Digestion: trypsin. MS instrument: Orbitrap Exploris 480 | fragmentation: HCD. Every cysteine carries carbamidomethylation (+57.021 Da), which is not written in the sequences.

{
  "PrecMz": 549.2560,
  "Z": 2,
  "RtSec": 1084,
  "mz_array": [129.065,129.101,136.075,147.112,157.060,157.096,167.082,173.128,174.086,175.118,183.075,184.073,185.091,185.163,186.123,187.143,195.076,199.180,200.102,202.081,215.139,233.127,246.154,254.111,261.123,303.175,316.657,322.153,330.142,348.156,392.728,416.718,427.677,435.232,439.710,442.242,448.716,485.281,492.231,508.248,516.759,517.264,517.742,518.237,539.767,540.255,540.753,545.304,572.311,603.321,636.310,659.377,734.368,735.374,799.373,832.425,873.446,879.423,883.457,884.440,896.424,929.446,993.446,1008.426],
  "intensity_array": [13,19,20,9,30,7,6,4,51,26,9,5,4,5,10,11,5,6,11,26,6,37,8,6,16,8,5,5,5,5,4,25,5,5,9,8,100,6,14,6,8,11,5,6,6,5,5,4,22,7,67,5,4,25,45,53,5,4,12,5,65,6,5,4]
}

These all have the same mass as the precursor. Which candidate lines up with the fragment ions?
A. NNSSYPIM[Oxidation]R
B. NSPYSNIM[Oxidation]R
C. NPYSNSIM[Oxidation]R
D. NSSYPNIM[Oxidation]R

B, NSPYSNIM[Oxidation]R.

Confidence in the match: secure, 99%
Ions assigned:
136.075: immonium Y
157.096: SP-CO internal
167.082: SP-H2O internal
174.086: a2+
175.118: y1+
184.073: b2-H2O+
185.091: SP internal
202.081: b2+
233.127: PY-CO internal
261.123: PY internal
322.153: y2+
330.142: SPY-H2O internal
348.156: SPY internal
416.718: y7-CH4SO++
435.232: y3+
439.710: y7-H2O++
448.716: y7++
485.281: y4-CH4SO+
492.231: y8++
572.311: y5-CH4SO+
636.310: y5+
735.374: y6-CH4SO+
799.373: y6+
832.425: y7-CH4SO+
896.424: y7+